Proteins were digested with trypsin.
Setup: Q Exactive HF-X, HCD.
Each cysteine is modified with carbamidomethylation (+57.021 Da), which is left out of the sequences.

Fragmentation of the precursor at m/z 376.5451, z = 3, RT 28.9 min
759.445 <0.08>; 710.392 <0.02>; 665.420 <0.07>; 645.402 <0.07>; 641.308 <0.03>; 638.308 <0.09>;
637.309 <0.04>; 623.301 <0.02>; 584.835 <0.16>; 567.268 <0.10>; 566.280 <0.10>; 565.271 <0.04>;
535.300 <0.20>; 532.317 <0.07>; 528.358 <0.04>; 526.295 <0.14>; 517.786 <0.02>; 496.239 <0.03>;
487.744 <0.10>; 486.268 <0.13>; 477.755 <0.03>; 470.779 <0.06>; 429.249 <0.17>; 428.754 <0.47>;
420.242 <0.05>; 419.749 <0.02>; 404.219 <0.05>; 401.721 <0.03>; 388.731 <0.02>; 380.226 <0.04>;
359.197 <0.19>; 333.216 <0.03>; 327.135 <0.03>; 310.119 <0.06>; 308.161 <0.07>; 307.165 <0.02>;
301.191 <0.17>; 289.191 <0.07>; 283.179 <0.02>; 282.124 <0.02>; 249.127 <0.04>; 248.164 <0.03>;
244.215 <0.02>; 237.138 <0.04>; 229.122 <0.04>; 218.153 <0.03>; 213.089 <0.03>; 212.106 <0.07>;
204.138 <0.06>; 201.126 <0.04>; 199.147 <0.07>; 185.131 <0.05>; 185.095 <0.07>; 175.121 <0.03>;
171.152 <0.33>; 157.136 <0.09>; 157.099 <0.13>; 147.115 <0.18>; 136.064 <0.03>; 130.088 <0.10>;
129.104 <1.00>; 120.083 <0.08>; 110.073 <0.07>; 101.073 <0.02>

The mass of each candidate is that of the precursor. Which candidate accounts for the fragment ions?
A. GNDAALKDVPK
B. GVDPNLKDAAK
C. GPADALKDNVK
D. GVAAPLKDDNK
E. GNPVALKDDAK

Option B.

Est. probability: 0.99
What each peak is: 129.104 (a2), 130.088 (y1-NH3), 147.115 (y1), 157.099 (b2), 185.095 (internal DP-CO), 201.126 (y2-NH3), 212.106 (internal PN), 213.089 (internal DP), 218.153 (y2), 289.191 (y3), 327.135 (internal DPN), 380.226 (y7++), 404.219 (y4), 419.749 (y8-H2O++), 420.242 (y8-NH3++), 428.754 (y8++), 477.755 (y9-NH3++), 486.268 (y9++), 532.317 (y5), 645.402 (y6), 759.445 (y7)